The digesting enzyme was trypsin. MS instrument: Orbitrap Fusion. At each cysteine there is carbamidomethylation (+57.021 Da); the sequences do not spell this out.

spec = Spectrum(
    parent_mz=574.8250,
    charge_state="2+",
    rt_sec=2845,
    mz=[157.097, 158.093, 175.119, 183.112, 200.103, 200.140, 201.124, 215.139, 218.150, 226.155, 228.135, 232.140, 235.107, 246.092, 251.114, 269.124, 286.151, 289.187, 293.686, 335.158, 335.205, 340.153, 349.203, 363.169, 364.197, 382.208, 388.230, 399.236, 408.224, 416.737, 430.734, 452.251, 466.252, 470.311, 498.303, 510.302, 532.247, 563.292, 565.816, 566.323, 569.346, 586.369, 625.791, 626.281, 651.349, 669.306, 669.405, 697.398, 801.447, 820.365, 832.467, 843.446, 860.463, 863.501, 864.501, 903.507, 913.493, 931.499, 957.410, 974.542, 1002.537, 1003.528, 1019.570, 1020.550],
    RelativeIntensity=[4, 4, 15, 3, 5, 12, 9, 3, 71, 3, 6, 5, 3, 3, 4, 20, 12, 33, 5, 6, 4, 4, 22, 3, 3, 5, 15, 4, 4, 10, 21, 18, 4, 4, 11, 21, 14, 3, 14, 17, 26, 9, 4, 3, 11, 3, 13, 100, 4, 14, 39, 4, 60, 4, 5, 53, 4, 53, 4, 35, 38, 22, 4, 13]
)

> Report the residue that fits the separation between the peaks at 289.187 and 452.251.
Gap 163.064: tyrosine (Y), residue mass 163.063.

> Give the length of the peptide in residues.
10 amino acid residues.

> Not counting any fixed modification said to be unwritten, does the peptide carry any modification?
No.

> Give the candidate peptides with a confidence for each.
1. ERLVAQYAAK (confidence 0.99)

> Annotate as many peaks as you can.
y2 at 218.150 | y3 at 289.187 | y4 at 452.251 | y6 at 651.349 | y8 at 863.501 | y9++ at 510.302 | b2 at 286.151 | b3 at 399.236 | b4 at 498.303 | b5 at 569.346 | b6 at 697.398 | b6++ at 349.203 | b7 at 860.463 | b7++ at 430.734 | b8 at 931.499 | b8++ at 466.252 | b9 at 1002.537 | y2-H2O at 200.140 | y2-NH3 at 201.124 | b2-NH3 at 269.124 | b3-NH3 at 382.208 | b8-H2O at 913.493 | a4 at 470.311 | a6 at 669.405 | a7 at 832.467 | a8 at 903.507 | a9 at 974.542 | precursor-H2O++ at 565.816 | internal AQ at 200.103 | internal YA at 235.107 | internal AQY at 363.169

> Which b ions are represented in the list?
b2, b3, b4, b5, b6, b7, b8 and b9.

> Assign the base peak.
What appears at m/z 697.398 is b6, namely the first 6 residues (ERLVAQ), charge 1+.